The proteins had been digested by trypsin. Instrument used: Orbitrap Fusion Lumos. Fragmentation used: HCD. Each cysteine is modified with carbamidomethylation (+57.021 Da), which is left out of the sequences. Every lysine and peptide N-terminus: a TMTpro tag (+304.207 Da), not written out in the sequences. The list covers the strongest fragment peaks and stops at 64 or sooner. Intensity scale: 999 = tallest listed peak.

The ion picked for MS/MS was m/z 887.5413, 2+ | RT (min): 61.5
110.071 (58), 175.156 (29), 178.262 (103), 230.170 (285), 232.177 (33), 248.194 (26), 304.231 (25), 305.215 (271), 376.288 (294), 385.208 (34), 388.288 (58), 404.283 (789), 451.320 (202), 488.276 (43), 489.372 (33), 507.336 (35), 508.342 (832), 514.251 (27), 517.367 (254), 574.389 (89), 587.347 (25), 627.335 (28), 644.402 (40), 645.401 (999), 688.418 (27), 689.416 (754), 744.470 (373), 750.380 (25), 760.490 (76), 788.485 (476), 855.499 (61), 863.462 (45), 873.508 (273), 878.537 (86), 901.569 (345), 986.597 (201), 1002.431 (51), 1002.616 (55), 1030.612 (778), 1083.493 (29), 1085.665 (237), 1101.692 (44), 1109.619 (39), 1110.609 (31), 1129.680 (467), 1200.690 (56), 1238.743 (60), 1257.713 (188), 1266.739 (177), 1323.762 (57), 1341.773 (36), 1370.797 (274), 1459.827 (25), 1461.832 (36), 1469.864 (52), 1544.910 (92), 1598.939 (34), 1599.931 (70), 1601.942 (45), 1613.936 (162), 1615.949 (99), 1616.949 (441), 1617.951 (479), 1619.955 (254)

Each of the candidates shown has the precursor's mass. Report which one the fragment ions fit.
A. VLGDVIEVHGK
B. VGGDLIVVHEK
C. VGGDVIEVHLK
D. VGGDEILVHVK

Choice A, VLGDVIEVHGK.

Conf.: almost certain
Peaks accounted for: 645.401: y3; 508.342: y2; 404.283: b1; 1030.612: b7; 689.416: b4; 788.485: b5; 1129.680: b8; 744.470: y4; 901.569: b6; 376.288: a1; 1370.797: y10; 873.508: y5; 305.215: whole tag; 517.367: b2; 1085.665: y7; 451.320: y1; 986.597: y6; 1257.713: y9; 1266.739: b9; 574.389: b3; 878.537: prec-H2O++; 760.490: a5; 855.499: y5-H2O; 1238.743: a9; 110.071: imm H; 1323.762: b10; 1200.690: y8; 1002.616: a7; 1101.692: a8; 385.208: int LGDV; 489.372: a2